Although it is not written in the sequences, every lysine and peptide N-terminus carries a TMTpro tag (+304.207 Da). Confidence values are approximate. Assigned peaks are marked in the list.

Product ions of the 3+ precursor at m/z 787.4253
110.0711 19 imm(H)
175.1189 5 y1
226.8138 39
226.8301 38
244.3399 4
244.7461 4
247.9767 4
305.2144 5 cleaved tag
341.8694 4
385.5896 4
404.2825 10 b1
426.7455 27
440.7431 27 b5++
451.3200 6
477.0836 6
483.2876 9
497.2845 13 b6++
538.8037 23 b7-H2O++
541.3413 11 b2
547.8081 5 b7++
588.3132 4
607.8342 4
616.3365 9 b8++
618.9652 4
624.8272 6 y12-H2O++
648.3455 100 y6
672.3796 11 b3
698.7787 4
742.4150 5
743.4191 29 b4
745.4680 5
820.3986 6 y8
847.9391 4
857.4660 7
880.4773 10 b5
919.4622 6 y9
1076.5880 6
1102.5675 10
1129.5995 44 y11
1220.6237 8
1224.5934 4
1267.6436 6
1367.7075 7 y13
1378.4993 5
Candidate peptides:
- VHMAHITHPLVGDPVYGGR	very strong, 99%
Monoisotopic mass: 2359.2544 Da; Matched intensity: 61%; Bonds covered: 12 of 18

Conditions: Proteolysis was carried out with trypsin. Source instrument: Orbitrap Fusion Lumos.